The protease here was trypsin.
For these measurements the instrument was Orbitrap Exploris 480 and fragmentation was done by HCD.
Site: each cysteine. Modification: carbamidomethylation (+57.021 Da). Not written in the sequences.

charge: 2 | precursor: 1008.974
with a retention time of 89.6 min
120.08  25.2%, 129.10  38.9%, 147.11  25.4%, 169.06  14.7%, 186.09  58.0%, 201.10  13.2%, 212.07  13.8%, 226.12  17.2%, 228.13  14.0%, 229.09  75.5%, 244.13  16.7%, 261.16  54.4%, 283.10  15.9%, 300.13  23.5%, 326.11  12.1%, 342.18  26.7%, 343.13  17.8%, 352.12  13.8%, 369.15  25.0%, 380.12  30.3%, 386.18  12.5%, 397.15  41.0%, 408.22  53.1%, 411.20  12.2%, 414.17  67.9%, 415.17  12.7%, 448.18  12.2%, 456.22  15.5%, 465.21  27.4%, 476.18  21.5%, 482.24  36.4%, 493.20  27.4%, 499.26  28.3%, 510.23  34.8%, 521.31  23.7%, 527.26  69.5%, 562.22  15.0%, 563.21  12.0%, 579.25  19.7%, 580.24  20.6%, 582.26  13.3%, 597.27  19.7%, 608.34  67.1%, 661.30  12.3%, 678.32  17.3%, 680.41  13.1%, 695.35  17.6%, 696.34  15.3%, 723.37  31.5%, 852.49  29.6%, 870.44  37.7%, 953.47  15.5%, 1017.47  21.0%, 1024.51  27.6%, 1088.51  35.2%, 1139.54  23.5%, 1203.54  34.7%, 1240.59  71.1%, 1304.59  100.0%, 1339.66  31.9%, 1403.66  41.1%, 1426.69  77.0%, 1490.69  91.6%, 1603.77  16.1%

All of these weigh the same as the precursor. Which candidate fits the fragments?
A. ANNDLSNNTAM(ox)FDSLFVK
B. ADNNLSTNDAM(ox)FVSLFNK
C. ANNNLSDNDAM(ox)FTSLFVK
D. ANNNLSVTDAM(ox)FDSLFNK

Option D, ANNNLSVTDAM(ox)FDSLFNK.

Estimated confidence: very high, 99%
What each peak is: 147.11 is y1 | 261.16 is y2 | 408.22 is y3 | 521.31 is y4 | 608.34 is y5 | 723.37 is y6 | 870.44 is y7 | 1017.47 is y8 | 1088.51 is y9 | 1203.54 is y10 | 1304.59 is y11 | 1403.66 is y12 | 1490.69 is y13 | 1603.77 is y14 | 186.09 is b2 | 300.13 is b3 | 414.17 is b4 | 527.26 is b5 | 129.10 is y1-H2O | 244.13 is y2-NH3 | 953.47 is y8-CH4SO | 1024.51 is y9-CH4SO | 1139.54 is y10-CH4SO | 1240.59 is y11-CH4SO | 1339.66 is y12-CH4SO | 1426.69 is y13-CH4SO | 169.06 is b2-NH3 | 283.10 is b3-NH3 | 397.15 is b4-NH3 | 510.23 is b5-NH3 | 597.27 is b6-NH3 | 695.35 is b7-H2O | 696.34 is b7-NH3 | 386.18 is a4 | 499.26 is a5 | 201.10 is NN-CO internal | 228.13 is NL internal | 229.09 is NN internal | 342.18 is NNL internal | 343.13 is NNN internal | 456.22 is NNNL internal | 120.08 is imm F